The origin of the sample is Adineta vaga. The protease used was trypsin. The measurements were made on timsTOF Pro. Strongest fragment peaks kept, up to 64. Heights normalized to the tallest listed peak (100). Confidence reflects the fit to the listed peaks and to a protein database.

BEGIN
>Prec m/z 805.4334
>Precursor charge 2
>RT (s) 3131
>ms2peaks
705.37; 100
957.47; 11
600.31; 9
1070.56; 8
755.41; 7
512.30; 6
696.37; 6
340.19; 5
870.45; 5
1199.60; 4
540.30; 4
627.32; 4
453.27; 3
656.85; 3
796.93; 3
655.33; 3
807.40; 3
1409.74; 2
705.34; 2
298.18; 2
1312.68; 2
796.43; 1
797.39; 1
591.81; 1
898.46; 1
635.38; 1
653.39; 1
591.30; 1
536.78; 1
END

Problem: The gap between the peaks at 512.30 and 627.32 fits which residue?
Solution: Subtraction gives 115.02, which matches the residue mass of aspartate (D) (115.03).

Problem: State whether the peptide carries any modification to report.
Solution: The answer is no.

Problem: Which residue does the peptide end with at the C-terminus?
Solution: R (arginine).

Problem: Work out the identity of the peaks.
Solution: 512.30 y4, 627.32 y5, 755.41 y6, 870.45 y7, 957.47 y8, 1070.56 y9, 1199.60 y10, 600.31 y10(2+), 1312.68 y11, 656.85 y11(2+), 1409.74 y12, 705.37 y12(2+), 298.18 b3, 540.30 b5, 653.39 b6, 591.30 y10-H2O(2+), 696.37 y12-H2O(2+), 635.38 b6-H2O, 796.43 precursor-H2O(2+), 796.93 precursor-NH3(2+), 340.19 internal PIE, 453.27 internal IPIE, 655.33 internal PIELSD

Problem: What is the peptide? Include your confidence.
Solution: SIPIELSDKDSLHR
Probability correct: 99%

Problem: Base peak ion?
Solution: Identity of m/z 705.37: y12(2+) - the last 12 residues (PIELSDKDSLHR), charge 2+.

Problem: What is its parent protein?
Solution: T-complex protein 1 subunit delta (OKA104_LOCUS10612, A0A818SQX9, Adineta steineri), residues 159 to 172; it is shared, with other genes numbering 2.

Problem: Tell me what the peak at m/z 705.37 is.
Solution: What appears at m/z 705.37 is y12(2+), namely the last 12 residues (PIELSDKDSLHR), charge 2+.